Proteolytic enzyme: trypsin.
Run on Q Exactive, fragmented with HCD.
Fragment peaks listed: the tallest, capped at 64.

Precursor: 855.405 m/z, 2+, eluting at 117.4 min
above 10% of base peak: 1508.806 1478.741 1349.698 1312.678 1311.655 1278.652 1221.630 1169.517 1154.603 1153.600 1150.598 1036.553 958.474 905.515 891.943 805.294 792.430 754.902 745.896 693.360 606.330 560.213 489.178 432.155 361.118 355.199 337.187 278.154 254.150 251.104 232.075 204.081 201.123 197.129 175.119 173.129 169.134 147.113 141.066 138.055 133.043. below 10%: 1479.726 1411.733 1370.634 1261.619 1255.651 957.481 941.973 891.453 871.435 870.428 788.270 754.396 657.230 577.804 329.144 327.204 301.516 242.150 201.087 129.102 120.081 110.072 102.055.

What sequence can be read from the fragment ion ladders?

Precursor neutral mass is 1708.795 Da (m/z 855.405, charge state 2+).

The y series goes from the C-terminus, and its starting value is water plus a proton (19.018):
y1 147.113: +128.095 = K
y2 278.154: +131.041 = M
y ion 606.330: +328.176 = residues not identified by this step
y ion 693.360: +87.030 = S
y ion 792.430: +99.070 = V
y ion 905.515: +113.085 = L/I
y ion 1036.553: +131.038 = M
y ion 1150.598: +114.045 = N
y ion 1221.630: +71.032 = A
y ion 1278.652: +57.022 = G
y ion 1349.698: +71.046 = A
y ion 1478.741: +129.043 = E
The gap from the last y ion to the whole peptide (MH+) is 231.06, which corresponds to possibly A + C(+57.02)

b ladder from the N-terminus, baseline proton = 1.007:
b2 232.075: +231.068 = possibly A + C(+57.02)
b3 361.118: +129.043 = E
b4 432.155: +71.037 = A
b5 489.178: +57.023 = G
b6 560.213: +71.035 = A
b8 805.294: +245.081 = possibly M + N

What the steps support is [231.068]EAGANMLVS[328.176]MK; they leave the rest open. Any L could be I.

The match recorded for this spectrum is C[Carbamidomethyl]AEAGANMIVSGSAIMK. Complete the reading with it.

Gap 231.068 -> C[Carbamidomethyl]A (231.068)
Gap 328.176 -> GSAI (328.175)
Whole peptide: calculated 1708.795 Da, measured 1708.795.

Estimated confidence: 99%
Labelled peaks:
102.055  E immonium
129.102  y1-H2O
133.043  a1
147.113  y1
201.087  internal AE
204.081  a2
232.075  b2
278.154  y2
329.144  internal AEAG
361.118  b3
432.155  b4
489.178  b5
560.213  b6
606.330  y6
657.230  b7-NH3
693.360  y7
788.270  b8-NH3
792.430  y8
805.294  b8
905.515  y9
1036.553  y10
1150.598  y11
1221.630  y12
1261.619  y13-NH3
1278.652  y13
1349.698  y14
1478.741  y15